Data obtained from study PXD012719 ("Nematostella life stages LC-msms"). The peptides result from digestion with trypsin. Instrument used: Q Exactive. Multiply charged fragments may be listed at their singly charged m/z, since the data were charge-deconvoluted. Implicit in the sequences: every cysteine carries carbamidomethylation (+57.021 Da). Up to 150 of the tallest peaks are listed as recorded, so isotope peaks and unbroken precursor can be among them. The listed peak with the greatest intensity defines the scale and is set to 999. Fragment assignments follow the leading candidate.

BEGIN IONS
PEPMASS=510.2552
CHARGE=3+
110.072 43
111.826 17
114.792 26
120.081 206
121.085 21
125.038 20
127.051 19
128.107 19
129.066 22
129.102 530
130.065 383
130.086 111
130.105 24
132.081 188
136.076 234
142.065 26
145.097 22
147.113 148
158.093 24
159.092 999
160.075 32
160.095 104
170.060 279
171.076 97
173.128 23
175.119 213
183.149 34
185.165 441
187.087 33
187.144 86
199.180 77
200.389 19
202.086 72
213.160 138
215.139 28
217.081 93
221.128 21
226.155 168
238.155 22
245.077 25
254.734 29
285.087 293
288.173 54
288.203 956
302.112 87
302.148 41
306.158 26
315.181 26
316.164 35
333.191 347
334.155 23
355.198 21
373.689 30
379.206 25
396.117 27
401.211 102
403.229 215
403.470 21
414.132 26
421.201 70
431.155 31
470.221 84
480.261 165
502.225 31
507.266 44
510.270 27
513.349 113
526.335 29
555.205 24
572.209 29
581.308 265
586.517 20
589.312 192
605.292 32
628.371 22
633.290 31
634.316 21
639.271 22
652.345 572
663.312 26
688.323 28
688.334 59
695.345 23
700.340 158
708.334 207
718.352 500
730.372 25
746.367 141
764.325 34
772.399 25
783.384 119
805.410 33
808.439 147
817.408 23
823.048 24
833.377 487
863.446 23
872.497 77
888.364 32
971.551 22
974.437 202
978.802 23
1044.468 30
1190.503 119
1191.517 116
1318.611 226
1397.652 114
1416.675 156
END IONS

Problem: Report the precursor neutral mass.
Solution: A neutral mass of 1527.744 Da follows from (m/z − 1.00728) × 3.

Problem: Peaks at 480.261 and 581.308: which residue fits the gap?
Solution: The gap amounts to 101.047; the matching residue is threonine (T) at residue mass 101.048.

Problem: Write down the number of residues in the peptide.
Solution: It has 12 residues.

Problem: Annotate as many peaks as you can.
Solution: y1 +K 147.113 | y2 +W 333.191 | y3 +F 480.261 | y4 +T 581.308 | y5 +A 652.345 | y6 +M 783.384 | y10 1318.611 | y11(2+) +P 708.334 | b6 746.367 | b6(2+) 373.689 | y1-H2O 129.102 | y1-NH3 130.086 | y2-H2O 315.181 | y2-NH3 316.164 | y11-H2O 1397.652 | a2 183.149 | PKE internal 355.198 | PKED internal 470.221 | PKEDY internal 633.290 | PKEDYM internal 764.325 | immonium F 120.081 | immonium Y 136.076 | immonium W 159.092 | immonium F+i 121.085 | y1-H2O+i 130.105 | immonium W+i 160.095

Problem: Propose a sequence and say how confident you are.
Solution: IPKEDYMATFWK 99%

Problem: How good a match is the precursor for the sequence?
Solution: With a calculated m/z of 510.2550, the error comes to +0.4 ppm.